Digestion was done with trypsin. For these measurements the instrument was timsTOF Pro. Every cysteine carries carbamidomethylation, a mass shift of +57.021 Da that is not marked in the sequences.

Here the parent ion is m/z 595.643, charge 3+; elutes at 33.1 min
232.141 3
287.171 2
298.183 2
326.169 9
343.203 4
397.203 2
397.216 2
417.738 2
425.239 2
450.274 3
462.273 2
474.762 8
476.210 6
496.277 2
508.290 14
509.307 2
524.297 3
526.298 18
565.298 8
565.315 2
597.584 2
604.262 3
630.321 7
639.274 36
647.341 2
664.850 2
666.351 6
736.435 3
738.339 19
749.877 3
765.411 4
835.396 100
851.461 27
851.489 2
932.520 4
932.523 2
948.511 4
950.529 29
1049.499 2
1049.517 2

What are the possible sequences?
GKTPAAPLDVPVYEDGR, very high

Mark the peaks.
y(2)	232.141
y(4)	476.210
y(5)	639.274
y(6)	738.339
y(7)	835.396
y(9)	1049.499
y(11)^2+	630.321
y(14)^2+	749.877
b(3)	287.171
b(6)	526.298
b(8)	736.435
b(9)	851.461
b(10)	950.529
b(11)^2+	524.297
b(6)-H2O	508.290
b(10)-H2O	932.520
b(12)-NH3^2+	565.315
internal-PLD	326.169
internal-PLDV	425.239
internal-PAAPL	450.274
internal-PAAPLD	565.298
internal-PVYED	604.262

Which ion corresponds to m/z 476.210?
m/z 476.210 is assigned as y(4), that is, the last 4 residues (EDGR), charge 1+.

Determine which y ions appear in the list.
y2, y4, y5, y6, y7, y9, y11 and y14.